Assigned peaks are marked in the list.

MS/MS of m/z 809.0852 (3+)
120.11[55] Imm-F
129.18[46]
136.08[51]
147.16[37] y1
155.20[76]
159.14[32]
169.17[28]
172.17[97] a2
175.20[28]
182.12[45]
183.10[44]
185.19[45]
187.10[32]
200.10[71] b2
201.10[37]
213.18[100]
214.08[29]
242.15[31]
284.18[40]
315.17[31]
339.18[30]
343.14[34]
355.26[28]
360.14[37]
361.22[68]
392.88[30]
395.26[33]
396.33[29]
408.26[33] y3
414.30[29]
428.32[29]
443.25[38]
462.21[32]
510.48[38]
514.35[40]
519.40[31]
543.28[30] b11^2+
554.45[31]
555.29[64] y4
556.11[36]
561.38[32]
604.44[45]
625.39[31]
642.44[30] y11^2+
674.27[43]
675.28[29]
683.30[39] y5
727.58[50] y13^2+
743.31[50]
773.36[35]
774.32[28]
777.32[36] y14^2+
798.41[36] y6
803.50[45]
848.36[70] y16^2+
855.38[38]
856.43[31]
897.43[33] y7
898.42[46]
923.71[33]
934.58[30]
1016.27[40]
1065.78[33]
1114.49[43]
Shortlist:
1. QAPDFTAAAVLGSGEIVDKFNFK 0.98
Theoretical neutral mass: 2424.2325 Da | Explained intensity: 26% | Measured neutral mass: 2424.234 Da | Order not fixed by the main ion series: Q1-A2, P3-A7, S13-I16, N21-F22

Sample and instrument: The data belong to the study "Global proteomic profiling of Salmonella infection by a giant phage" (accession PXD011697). Sample details: organism: Salmonella enterica serovar Typhimurium; material: cells; medium: M9CA medium with glucose. The peptides result from digestion with trypsin. Spectra were acquired on Orbitrap Fusion Lumos. Expect fragment mass errors of up to 0.5 m/z.